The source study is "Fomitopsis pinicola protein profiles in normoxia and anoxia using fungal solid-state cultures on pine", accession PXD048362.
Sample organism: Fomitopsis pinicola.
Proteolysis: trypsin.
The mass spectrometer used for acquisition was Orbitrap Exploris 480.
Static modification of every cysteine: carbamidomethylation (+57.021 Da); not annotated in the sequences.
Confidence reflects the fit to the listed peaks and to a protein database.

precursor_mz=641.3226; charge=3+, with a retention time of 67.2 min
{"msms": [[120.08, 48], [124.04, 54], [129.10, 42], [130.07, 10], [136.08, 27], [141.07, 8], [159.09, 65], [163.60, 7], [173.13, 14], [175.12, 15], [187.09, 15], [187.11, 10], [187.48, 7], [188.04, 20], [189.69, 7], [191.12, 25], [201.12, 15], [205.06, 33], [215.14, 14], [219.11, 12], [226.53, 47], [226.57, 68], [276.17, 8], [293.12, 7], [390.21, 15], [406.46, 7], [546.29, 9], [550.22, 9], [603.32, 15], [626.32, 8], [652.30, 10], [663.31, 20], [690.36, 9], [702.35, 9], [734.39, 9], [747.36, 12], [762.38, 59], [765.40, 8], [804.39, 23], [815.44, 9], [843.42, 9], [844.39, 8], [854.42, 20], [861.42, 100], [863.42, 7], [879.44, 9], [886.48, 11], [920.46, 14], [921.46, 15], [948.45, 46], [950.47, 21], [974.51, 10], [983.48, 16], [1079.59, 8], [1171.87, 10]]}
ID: DRYDIVWIGGGSGGVAGSR
Assignment confidence: very strong
Next best: none close
PTMs: none | Precursor mass error: +0.9 ppm | Intensity explained: 44% | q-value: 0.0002 | Source protein: Glutathione reductase (FOMPIDRAFT_1037476, S8E5B9) | Location: 10-28
Peak identities: y11 = 861.42, imm(W) = 159.09, b6 = 762.38, b7 = 948.45, imm(Y) = 136.08, y10 = 804.39, b5 = 663.31, y7 = 603.32, y4 = 390.21, y1 = 175.12, a7 13C = 921.46, a7 = 920.46, y9 = 747.36, y12 = 974.51, y8 = 690.36, a6 = 734.39, y6 = 546.29, b4 = 550.22, y11-H2O = 843.42, y11-NH3 = 844.39